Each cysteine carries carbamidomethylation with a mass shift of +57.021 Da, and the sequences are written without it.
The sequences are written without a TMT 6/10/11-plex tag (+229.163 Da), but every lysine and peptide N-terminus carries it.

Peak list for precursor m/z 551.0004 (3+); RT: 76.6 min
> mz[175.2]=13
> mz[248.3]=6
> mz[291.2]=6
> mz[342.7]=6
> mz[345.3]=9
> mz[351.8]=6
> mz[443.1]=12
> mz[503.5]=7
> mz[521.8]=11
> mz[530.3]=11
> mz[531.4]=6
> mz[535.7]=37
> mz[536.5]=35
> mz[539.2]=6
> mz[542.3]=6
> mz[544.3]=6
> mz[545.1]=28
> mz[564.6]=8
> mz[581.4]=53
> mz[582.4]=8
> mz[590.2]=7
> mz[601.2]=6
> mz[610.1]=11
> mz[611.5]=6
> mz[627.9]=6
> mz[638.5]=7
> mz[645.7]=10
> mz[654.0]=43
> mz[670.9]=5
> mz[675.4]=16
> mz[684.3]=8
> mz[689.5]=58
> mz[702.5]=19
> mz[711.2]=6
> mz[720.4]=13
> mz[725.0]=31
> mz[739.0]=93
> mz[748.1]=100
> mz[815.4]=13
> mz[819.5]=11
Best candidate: DAQGTLVRPPLVR
Confidence: secure
Also possible: n/a
Calculated mass: 1649.9780 Da | Intensity explained: 54% | Cleavages seen: 7 of 12 | Neutral mass: 1649.979 Da | Residues the ladder does not order: A2-Q3, G4-T5, V7-R8, P9-L11
Peaks accounted for: 739.0 b12^2; 689.5 b11^2; 581.4 y5; 654.0 y12^2; 535.7 b8^2; 545.1 precursor-H2O^3; 702.5 b5; 175.2 y1; 815.4 b6; 819.5 y7-NH3; 345.3 b1; 684.3 b5-H2O; 582.4 y5+i; 544.3 b3; 291.2 y5^2

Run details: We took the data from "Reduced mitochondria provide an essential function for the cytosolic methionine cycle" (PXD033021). Organism of origin: Paratrimastix pyriformis. Conditions of this sample: material: cells; tmt channels: differential centrifugation subcellular fractions (LOPIT). The digesting enzyme was trypsin. Run on Orbitrap Fusion, fragmented with CID. The fragment scans are low resolution (about ±0.5 m/z).